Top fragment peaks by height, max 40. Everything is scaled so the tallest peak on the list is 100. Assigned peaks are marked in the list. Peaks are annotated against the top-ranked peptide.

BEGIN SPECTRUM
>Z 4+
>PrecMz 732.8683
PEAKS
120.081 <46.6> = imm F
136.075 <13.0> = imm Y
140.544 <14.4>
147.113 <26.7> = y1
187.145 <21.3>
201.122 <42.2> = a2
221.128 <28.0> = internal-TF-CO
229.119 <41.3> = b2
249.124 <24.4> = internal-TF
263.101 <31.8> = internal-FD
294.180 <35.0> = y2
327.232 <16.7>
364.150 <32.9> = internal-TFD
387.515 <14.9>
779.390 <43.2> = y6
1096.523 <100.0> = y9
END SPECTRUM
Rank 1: VEEGTVATVGQTIITFDAPGYEDLQFK 0.60
Measured neutral mass: 2927.444 Da

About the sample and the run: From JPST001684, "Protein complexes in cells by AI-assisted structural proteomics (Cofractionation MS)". Species sampled: Bacillus subtilis subsp. subtilis str. 168. Sample conditions: strain: 168. Protease used: trypsin. MS used: Q Exactive.